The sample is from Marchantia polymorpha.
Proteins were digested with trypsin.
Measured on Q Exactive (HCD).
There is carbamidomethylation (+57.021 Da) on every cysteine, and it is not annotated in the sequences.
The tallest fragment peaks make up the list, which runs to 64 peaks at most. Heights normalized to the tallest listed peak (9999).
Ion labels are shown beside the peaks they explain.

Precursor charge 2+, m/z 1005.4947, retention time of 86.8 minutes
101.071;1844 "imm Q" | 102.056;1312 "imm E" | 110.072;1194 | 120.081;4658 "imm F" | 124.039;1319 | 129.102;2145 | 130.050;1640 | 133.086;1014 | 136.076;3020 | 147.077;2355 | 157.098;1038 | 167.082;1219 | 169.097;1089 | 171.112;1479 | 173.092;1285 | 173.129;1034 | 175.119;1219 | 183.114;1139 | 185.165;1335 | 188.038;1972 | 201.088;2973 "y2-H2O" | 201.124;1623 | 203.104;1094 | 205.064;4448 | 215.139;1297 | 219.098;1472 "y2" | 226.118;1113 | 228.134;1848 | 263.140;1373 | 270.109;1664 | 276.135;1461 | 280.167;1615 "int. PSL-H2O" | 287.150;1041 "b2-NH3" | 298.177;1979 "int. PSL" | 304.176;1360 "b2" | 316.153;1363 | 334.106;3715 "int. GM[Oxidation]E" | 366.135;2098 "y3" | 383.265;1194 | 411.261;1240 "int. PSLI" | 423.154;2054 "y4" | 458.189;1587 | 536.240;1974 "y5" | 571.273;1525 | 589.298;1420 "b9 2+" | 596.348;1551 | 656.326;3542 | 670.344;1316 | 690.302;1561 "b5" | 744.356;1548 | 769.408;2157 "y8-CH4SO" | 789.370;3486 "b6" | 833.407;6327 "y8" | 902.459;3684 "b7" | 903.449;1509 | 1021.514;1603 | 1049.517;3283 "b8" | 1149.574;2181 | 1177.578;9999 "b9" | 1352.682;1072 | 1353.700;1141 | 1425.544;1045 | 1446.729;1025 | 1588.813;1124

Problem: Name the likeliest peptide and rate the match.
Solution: FRCPEVLFQPSLIGM[Oxidation]EA (confidence 99%)